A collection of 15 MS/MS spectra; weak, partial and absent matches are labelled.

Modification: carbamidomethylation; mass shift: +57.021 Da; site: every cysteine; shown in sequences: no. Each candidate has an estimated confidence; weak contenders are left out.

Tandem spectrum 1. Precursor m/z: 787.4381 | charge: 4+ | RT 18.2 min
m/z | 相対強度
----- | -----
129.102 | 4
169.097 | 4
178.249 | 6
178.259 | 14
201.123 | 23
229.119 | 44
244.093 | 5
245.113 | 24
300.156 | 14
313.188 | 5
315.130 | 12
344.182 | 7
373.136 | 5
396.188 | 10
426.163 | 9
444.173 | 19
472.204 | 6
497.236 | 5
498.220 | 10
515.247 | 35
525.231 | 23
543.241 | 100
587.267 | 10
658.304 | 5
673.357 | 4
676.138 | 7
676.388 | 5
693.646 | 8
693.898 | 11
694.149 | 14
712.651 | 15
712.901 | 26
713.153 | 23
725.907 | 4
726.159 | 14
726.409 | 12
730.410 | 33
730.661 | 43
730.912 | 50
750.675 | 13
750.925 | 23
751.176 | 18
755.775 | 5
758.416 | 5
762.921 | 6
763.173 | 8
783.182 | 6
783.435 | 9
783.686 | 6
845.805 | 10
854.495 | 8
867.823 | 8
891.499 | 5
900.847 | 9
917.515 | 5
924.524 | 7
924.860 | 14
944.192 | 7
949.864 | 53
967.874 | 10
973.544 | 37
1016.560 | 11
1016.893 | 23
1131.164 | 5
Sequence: VEAPSKPARTSEPQLKRQKKTKAPQDVE (good, 90%)
Precursor error: +0.8 ppm | Cleavages seen: 7 of 27 | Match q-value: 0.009 | Protein's organism: Homo sapiens | Neutral mass: 3145.723 Da
What each peak is:
587.27,y5+
658.30,y6+
845.81,y22+++
917.52,y24+++
949.86,y25+++
712.65,y25++++
973.54,y26+++
730.41,y26++++
1016.56,y27+++
229.12,b2+
300.16,b3+
472.20,y4-H2O+
201.12,a2+
783.18,precursor-NH3++++
313.19,internal-PSK
712.90,y25++++ 13C
713.15,y25++++ 13C2
730.66,y26++++ 13C
730.91,y26++++ 13C2
783.44,precursor-NH3++++ 13C
783.69,precursor-NH3++++ 13C2
1016.89,y27+++ 13C

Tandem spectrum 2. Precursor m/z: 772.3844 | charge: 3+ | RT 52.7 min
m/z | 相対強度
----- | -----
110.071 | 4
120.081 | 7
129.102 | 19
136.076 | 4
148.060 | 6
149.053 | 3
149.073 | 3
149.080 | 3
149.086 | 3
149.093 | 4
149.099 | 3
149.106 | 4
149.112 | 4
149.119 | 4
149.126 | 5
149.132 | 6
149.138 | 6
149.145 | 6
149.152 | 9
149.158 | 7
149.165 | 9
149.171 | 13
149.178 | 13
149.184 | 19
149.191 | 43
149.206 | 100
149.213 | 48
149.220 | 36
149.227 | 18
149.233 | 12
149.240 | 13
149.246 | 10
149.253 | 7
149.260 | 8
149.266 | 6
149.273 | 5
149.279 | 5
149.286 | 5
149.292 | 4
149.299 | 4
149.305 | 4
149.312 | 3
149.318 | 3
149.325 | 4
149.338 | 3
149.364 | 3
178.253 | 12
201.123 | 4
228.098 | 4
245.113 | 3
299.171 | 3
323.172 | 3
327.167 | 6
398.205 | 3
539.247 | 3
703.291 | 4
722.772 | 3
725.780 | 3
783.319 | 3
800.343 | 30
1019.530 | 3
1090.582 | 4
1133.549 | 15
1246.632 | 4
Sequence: (ac)-ANVADTKLYDILGVPPGASENE (good, 90%)
Precursor error: -0.6 ppm | Cleavages seen: 8 of 21 | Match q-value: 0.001 | Protein's organism: Homo sapiens | Neutral mass: 2314.131 Da
What each peak is:
148.06,y1+
703.29,y7+
800.34,y8+
228.10,b2+
327.17,b3+
398.21,b4+
1133.55,b10+
1246.63,b11+
783.32,y8-NH3+
299.17,a3+
136.08,imm Y

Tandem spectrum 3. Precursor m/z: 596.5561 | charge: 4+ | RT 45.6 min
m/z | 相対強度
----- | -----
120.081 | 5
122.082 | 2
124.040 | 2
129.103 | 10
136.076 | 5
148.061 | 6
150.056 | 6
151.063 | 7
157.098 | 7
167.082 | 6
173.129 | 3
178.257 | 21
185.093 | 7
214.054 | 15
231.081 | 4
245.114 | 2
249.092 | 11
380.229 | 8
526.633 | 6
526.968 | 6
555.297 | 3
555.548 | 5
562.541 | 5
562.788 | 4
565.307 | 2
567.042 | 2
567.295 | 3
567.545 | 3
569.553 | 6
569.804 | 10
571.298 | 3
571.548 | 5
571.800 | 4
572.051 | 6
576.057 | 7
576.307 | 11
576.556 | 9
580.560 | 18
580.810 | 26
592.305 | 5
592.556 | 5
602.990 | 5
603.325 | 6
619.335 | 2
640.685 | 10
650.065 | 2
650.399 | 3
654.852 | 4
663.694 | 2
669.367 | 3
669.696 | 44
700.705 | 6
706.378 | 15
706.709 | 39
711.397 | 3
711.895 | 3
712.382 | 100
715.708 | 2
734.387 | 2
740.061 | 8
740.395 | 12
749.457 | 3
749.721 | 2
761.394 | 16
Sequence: TM(ox)QSLNDRLASYLDRVRSLE (firm, 99%)
Precursor error: -0.4 ppm | Cleavages seen: 11 of 19 | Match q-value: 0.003 | Protein's organism: Homo sapiens | Neutral mass: 2382.195 Da
What each peak is:
148.06,y1+
380.23,y6++
619.34,y10++
654.85,y11++
711.40,y12++
526.63,y13+++
602.99,y15+++
640.69,y16+++
669.70,y17+++
712.38,y18+++
761.39,y19+++
571.30,y19++++
249.09,b2+
185.09,b2-CH4SO+
231.08,b2-H2O+
580.56,precursor-CH4SO++++
592.31,precursor-NH3++++
136.08,imm Y
526.97,y13+++ 13C
571.55,y19++++ 13C
571.80,y19++++ 13C2
572.05,y19++++ 13C3
580.81,precursor-CH4SO++++ 13C
592.56,precursor-NH3++++ 13C
603.33,y15+++ 13C
711.90,y12++ 13C

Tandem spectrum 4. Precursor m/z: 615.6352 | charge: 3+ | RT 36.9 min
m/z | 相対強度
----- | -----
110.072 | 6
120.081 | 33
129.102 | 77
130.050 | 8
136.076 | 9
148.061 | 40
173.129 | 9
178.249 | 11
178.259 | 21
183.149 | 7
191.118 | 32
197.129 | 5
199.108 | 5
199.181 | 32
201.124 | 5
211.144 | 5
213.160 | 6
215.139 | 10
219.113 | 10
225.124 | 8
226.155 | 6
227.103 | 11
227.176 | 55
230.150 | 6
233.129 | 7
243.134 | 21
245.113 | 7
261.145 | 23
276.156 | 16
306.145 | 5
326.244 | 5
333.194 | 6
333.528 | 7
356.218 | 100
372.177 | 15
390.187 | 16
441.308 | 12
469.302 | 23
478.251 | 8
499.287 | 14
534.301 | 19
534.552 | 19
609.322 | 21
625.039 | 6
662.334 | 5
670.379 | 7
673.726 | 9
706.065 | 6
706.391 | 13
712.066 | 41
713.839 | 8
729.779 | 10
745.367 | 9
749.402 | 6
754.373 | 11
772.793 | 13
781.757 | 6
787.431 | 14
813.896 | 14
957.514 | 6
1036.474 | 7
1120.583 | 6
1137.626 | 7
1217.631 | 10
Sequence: AFSLFDKDGDGTITTKE (firm, 99%)
Precursor error: -0.1 ppm | Cleavages seen: 8 of 16 | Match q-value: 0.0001 | Protein's organism: Homo sapiens | Neutral mass: 1843.884 Da
What each peak is:
148.06,y1+
276.16,y2+
478.25,y4+
749.40,y7+
1036.47,y10+
713.84,y13++
813.90,y15++
219.11,b2+
306.15,b3+
130.05,y1-H2O+
191.12,a2+
120.08,imm F

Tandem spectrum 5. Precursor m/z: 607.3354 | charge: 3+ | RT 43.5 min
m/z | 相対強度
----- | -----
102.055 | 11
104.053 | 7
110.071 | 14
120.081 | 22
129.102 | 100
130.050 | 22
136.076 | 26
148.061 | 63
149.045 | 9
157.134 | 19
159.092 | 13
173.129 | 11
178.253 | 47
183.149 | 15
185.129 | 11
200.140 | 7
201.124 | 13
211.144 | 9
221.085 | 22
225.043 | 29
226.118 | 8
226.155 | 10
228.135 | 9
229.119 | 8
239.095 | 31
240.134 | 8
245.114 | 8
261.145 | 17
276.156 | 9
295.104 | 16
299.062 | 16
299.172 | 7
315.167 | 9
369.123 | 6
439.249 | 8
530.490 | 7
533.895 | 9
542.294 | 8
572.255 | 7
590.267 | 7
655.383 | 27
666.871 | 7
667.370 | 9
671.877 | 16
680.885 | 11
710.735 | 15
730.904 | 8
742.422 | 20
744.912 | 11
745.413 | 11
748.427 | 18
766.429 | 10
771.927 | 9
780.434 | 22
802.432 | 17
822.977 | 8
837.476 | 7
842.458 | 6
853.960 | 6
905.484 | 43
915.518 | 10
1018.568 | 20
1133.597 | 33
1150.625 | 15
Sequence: LNSRLASYLDKVQALE (firm, 99%)
Precursor error: +0.2 ppm | Cleavages seen: 12 of 15 | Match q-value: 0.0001 | Protein's organism: Homo sapiens | Neutral mass: 1818.984 Da
What each peak is:
148.06,y1+
261.15,y2+
802.43,y7+
915.52,y8+
853.96,y15++
228.14,b2+
315.17,b3+
655.38,b6+
742.42,b7+
905.48,b8+
1018.57,b9+
1133.60,b10+
680.89,b12++
744.91,b13++
780.43,b14++
130.05,y1-H2O+
671.88,b12-H2O++
200.14,a2+
299.17,internal-VQA
102.06,imm E
136.08,imm Y
745.41,b13++ 13C

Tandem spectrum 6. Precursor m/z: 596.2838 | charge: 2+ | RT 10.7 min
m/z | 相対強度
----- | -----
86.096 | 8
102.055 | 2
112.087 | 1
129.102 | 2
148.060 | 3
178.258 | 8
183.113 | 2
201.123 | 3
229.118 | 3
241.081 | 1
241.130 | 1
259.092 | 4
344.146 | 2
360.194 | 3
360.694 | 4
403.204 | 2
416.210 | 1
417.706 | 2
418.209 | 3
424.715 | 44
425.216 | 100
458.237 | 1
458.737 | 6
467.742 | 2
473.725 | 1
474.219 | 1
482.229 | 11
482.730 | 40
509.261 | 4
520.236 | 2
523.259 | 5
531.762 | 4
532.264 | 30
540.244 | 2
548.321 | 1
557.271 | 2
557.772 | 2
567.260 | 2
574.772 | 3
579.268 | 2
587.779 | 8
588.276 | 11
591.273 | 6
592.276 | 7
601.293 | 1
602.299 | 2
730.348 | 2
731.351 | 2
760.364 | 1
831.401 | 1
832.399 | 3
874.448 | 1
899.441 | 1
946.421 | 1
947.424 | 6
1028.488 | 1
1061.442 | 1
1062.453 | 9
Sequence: LDDTRASREE (firm, 99%)
Precursor error: +0.3 ppm | Cleavages seen: 6 of 9 | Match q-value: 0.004 | Protein's organism: Homo sapiens | Neutral mass: 1190.553 Da
What each peak is:
148.06,y1+
520.24,y4+
591.27,y5+
424.72,y7++
482.23,y8++
229.12,b2+
344.15,b3+
601.29,b5+
458.24,b8++
259.09,y2-H2O+
730.35,y6-NH3+
831.40,y7-NH3+
946.42,y8-NH3+
1061.44,y9-NH3+
201.12,a2+
86.10,imm L/I
102.06,imm E
112.09,imm R-NH3

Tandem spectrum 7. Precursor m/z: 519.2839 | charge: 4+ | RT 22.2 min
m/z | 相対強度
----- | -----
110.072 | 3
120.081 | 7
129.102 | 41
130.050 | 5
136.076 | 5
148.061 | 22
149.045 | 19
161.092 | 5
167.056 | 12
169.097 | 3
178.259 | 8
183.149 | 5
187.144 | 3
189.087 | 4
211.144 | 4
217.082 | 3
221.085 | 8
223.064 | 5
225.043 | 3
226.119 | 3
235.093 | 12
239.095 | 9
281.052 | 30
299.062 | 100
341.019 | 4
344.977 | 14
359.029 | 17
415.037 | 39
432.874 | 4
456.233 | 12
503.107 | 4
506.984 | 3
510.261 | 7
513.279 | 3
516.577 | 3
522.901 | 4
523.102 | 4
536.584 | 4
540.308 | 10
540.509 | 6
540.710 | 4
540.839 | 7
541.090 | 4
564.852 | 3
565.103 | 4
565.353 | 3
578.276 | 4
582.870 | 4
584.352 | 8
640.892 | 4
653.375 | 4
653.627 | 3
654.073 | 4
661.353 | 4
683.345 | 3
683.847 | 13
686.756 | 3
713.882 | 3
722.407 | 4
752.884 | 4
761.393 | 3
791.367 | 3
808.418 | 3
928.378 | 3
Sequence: NKITITNDKGRLSKEDIE (tentative, 60%)
Neutral mass: 2073.106 Da
What each peak is:
148.06,y1+
752.88,y13++
130.05,y1-H2O+
226.12,b2-NH3+

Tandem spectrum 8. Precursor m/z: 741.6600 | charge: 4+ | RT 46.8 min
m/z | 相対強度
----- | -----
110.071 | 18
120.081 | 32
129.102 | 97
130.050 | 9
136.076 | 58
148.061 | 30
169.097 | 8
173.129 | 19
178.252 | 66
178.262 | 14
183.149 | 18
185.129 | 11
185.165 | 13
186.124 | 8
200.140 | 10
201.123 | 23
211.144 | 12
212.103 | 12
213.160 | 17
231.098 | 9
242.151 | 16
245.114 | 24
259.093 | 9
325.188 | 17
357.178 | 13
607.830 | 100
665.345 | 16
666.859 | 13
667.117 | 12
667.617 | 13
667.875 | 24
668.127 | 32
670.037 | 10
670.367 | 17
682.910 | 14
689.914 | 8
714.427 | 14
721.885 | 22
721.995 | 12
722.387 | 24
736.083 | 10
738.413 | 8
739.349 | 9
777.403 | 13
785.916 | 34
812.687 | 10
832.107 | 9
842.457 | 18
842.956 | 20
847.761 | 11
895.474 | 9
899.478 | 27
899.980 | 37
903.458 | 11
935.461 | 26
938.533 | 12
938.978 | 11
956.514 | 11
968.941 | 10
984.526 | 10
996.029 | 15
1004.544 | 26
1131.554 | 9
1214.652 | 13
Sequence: VTVNQSLLTPLNLQIDPSIQRVRTEE (good, 90%)
Precursor error: +0.7 ppm | Cleavages seen: 9 of 25 | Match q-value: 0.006 | Protein's organism: Homo sapiens | Neutral mass: 2962.611 Da
What each peak is:
148.06,y1+
1214.65,y10+
607.83,y10++
665.35,y11++
721.89,y12++
785.92,y13++
842.46,y14++
899.48,y15++
1004.54,y17++
670.04,y17+++
201.12,b2+
130.05,y1-H2O+
259.09,y2-H2O+
777.40,y13-NH3++
996.03,y17-NH3++
938.53,b9-H2O+
173.13,a2+
325.19,internal-PLN
357.18,internal-QID
670.37,y17+++ 13C
722.39,y12++ 13C
842.96,y14++ 13C
899.98,y15++ 13C

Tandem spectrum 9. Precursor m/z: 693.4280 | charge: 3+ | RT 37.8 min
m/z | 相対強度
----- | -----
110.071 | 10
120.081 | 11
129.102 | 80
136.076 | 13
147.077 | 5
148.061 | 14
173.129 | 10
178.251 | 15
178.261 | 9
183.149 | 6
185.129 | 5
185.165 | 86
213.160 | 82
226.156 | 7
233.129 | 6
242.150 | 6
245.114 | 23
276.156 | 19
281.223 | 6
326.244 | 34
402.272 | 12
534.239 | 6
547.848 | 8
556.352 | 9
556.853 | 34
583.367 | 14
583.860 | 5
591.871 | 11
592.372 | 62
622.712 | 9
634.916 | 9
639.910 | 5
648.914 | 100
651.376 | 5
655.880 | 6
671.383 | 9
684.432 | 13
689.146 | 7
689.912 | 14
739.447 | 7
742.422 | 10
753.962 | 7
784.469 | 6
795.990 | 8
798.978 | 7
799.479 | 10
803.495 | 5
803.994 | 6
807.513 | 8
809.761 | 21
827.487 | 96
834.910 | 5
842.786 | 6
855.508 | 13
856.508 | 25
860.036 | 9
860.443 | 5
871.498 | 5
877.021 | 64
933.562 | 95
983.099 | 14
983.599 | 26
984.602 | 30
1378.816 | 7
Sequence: IVLVGGSTRIPKIQQLVKE (good, 90%)
Precursor error: -0.1 ppm | Cleavages seen: 8 of 18 | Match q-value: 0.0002 | Protein's organism: Homo sapiens | Neutral mass: 2077.262 Da
What each peak is:
148.06,y1+
276.16,y2+
798.98,y14++
827.49,y15++
877.02,y16++
933.56,y17++
622.71,y17+++
983.10,y18++
213.16,b2+
326.24,b3+
795.99,b15++
185.17,a2+
226.16,internal-PK
242.15,internal-IQ
799.48,y14++ 13C
983.60,y18++ 13C

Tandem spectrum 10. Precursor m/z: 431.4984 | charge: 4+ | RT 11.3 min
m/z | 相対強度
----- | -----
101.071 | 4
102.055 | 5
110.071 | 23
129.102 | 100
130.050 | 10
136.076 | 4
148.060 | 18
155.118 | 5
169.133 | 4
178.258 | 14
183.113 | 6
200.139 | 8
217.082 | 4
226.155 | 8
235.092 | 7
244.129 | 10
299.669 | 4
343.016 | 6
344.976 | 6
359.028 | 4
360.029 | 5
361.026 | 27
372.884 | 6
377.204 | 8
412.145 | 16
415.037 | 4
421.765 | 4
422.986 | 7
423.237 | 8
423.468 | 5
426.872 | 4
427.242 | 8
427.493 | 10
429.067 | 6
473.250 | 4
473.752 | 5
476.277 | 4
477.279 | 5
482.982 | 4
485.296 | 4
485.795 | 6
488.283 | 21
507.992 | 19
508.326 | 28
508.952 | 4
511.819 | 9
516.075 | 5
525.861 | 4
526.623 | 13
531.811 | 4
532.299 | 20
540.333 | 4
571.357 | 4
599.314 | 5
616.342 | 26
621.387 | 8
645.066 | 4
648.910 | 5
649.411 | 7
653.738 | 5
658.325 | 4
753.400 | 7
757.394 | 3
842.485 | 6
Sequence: KAKRALSSQHQARIE (firm, 99%)
Precursor error: -0.2 ppm | Cleavages seen: 7 of 14 | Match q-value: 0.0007 | Protein's organism: Homo sapiens | Neutral mass: 1721.964 Da
What each peak is:
148.06,y1+
488.28,y4+
616.34,y5+
753.40,y6+
377.20,y6++
532.30,y14+++
200.14,b2+
421.77,b8++
485.80,b9++
130.05,y1-H2O+
599.31,y5-NH3+
299.67,y5-H2O++
183.11,b2-NH3+
477.28,b9-NH3++
427.24,precursor-NH3++++
101.07,imm Q
102.06,imm E
110.07,imm H
427.49,precursor-NH3++++ 13C

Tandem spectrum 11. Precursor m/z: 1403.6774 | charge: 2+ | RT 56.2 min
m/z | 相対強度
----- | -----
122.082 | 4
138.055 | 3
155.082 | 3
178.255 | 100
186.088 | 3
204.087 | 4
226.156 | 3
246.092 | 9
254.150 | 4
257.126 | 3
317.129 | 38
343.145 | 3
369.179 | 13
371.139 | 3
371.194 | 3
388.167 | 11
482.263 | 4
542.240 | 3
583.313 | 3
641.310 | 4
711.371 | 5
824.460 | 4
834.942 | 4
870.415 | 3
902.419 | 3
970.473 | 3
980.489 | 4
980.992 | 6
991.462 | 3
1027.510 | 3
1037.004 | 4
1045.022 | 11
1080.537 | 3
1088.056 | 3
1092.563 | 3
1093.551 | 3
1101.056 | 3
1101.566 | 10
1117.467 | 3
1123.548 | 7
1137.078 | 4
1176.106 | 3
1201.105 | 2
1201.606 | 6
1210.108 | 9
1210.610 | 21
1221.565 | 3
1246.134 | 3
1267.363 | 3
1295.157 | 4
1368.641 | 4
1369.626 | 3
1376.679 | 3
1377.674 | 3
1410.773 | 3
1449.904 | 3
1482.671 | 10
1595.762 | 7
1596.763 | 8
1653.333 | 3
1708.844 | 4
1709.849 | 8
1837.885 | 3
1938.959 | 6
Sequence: MNAAPGVDLTQLLNNMRSQYEQLAE (good, 90%)
Precursor error: -0.8 ppm | Cleavages seen: 11 of 24 | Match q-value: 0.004 | Protein's organism: Homo sapiens | Neutral mass: 2805.340 Da
What each peak is:
1123.55,y9+
1368.64,y11+
1482.67,y12+
1595.76,y13+
1708.84,y14+
1210.11,y21++
246.09,b2+
317.13,b3+
388.17,b4+
542.24,b6+
641.31,b7+
970.47,b10+
1201.11,y21-H2O++
371.14,b4-NH3+
254.15,internal-PGV
257.13,internal-NAA
369.18,internal-PGVD
371.19,internal-EQL
482.26,internal-PGVDL
583.31,internal-PGVDLT
1201.61,y21-H2O++ 13C
1210.61,y21++ 13C
1596.76,y13+ 13C
1709.85,y14+ 13C

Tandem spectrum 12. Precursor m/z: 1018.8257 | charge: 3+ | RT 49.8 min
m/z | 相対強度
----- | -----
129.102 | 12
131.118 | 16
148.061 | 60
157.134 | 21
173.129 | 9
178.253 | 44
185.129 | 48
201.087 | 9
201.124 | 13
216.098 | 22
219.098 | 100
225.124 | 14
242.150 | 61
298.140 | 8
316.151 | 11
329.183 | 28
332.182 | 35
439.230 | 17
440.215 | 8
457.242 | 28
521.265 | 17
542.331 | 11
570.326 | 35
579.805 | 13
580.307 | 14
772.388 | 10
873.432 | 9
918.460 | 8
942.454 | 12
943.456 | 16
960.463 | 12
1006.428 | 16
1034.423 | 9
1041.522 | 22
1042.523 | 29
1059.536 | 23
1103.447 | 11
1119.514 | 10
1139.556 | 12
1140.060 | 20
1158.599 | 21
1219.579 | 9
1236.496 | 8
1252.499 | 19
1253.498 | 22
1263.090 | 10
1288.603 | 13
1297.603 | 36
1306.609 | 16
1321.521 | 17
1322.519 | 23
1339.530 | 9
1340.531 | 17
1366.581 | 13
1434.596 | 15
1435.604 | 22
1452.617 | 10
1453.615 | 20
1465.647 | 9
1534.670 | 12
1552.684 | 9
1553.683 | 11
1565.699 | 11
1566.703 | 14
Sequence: LQSQISDTSVVLSMDNSRSLDMDSIIAE (good, 90%)
Precursor error: +0.6 ppm | Cleavages seen: 12 of 27 | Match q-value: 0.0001 | Protein's organism: Homo sapiens | Neutral mass: 3053.455 Da
What each peak is:
148.06,y1+
219.10,y2+
332.18,y3+
242.15,b2+
329.18,b3+
457.24,b4+
570.33,b5+
772.39,b7+
873.43,b8+
960.46,b9+
1059.54,b10+
1158.60,b11+
201.09,y2-H2O+
225.12,b2-NH3+
439.23,b4-H2O+
440.22,b4-NH3+
942.45,b9-H2O+
1041.52,b10-H2O+
542.33,a5+
157.13,internal-IA-CO
173.13,internal-IS-CO
185.13,internal-IA
201.12,internal-IS
216.10,internal-QS
298.14,internal-ISD-H2O
316.15,internal-ISD
1042.52,b10-H2O+ 13C

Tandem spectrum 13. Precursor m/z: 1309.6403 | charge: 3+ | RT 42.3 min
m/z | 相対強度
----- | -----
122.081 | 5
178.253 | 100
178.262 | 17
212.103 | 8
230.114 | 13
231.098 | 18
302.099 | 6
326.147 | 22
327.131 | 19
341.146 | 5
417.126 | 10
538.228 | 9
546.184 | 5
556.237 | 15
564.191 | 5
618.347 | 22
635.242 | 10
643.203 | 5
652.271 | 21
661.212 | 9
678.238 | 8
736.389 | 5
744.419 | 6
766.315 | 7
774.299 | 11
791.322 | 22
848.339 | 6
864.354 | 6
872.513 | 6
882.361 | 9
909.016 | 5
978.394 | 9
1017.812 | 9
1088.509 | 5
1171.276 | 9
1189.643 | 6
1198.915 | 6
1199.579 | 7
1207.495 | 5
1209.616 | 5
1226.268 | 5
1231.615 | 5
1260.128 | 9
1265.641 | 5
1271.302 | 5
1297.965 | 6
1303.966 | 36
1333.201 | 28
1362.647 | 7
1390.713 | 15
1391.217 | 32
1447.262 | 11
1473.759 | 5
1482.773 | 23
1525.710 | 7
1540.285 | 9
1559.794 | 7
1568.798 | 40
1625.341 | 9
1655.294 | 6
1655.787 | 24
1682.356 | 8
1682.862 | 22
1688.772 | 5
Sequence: DGEDFNLGDALDSSNSMQTIQKTTTRRIVDGKVVSE (good, 90%)
Precursor error: +0.7 ppm | Cleavages seen: 13 of 35 | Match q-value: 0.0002 | Protein's organism: Homo sapiens | Neutral mass: 3925.899 Da
What each peak is:
618.35,y6+
909.02,y16++
1333.20,y24++
1390.71,y25++
1447.26,y26++
1482.77,y27++
1540.29,y28++
1568.80,y29++
1625.34,y30++
1682.36,y31++
1271.30,y35+++
302.10,b3+
417.13,b4+
564.19,b5+
678.24,b6+
791.32,b7+
848.34,b8+
1655.29,b30++
1473.76,y27-H2O++
1559.79,y29-H2O++
546.18,b5-H2O+
661.21,b6-NH3+
774.30,b7-NH3+
1303.97,precursor-NH3+++
1391.22,y25++ 13C
1682.86,y31++ 13C

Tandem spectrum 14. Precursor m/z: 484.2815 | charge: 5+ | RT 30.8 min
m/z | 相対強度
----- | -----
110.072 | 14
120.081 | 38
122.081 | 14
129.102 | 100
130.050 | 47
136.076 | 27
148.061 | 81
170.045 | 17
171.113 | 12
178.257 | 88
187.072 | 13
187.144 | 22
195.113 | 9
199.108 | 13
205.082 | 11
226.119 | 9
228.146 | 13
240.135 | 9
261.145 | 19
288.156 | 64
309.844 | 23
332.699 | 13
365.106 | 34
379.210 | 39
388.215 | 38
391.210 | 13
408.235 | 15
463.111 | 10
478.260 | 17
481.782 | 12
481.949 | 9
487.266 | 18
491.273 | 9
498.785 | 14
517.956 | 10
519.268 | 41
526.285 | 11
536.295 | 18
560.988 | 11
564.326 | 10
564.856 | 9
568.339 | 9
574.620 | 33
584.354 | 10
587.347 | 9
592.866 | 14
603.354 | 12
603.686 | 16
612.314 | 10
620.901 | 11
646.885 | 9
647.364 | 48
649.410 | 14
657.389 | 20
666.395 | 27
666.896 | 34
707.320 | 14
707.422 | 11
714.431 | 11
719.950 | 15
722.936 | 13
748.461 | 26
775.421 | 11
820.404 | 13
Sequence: RAYQKQPTIFQNKKRVLLGE (firm, 99%)
Precursor error: +0.3 ppm | Cleavages seen: 10 of 19 | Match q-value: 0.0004 | Protein's organism: Homo sapiens | Neutral mass: 2416.371 Da
What each peak is:
148.06,y1+
205.08,y2+
592.87,y10++
666.40,y11++
722.94,y12++
228.15,b2+
391.21,b3+
519.27,b4+
647.36,b5+
775.42,b6+
388.22,b6++
487.27,b8++
130.05,y1-H2O+
187.07,y2-H2O+
657.39,y11-H2O++
714.43,y12-NH3++
379.21,b6-H2O++
478.26,b8-H2O++
491.27,a4+
120.08,imm F
136.08,imm Y
666.90,y11++ 13C

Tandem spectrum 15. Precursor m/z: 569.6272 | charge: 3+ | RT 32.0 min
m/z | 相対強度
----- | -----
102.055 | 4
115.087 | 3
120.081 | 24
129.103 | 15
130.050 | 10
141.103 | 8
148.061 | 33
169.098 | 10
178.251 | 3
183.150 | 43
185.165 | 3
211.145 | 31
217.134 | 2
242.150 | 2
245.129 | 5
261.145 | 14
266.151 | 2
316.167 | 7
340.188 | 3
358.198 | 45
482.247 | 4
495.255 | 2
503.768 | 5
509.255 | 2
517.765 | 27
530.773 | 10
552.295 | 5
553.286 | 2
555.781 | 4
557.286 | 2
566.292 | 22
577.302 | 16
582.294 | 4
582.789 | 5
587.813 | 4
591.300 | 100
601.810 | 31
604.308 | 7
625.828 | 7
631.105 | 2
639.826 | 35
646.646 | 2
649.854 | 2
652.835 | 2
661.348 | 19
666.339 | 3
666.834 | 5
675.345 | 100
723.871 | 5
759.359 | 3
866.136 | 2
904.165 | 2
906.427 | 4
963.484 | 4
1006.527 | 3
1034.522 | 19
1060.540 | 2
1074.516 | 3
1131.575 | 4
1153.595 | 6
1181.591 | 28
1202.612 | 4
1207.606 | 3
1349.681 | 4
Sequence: FKCRVNSAAFPAPIE (firm, 99%)
Precursor error: -0.7 ppm | Cleavages seen: 7 of 14 | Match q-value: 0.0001 | Neutral mass: 1705.860 Da
What each peak is:
148.06,y1+
261.15,y2+
358.20,y3+
963.48,b8+
482.25,b8++
1034.52,b9+
517.77,b9++
1181.59,b10+
591.30,b10++
639.83,b11++
1349.68,b12+
675.35,b12++
723.87,b13++
130.05,y1-H2O+
340.19,y3-H2O+
509.26,b9-NH3++
582.29,b10-H2O++
582.79,b10-NH3++
666.34,b12-H2O++
666.83,b12-NH3++
1006.53,a9+
1153.60,a10+
141.10,internal-PA-CO
169.10,internal-PA
183.15,internal-PI-CO
211.15,internal-PI
217.13,internal-FP-CO
245.13,internal-FP
266.15,internal-PAP
316.17,internal-AFP
102.06,imm E
120.08,imm F

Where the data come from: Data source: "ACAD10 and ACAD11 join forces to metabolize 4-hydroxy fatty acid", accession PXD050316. Derived from Homo sapiens. Conditions of this sample: material: cell lysate affinity pull-down; extract: anti-HA pull-down. The sample was digested using Glu-C. Spectra were acquired by HCD fragmentation; the instrument was Orbitrap Fusion Lumos.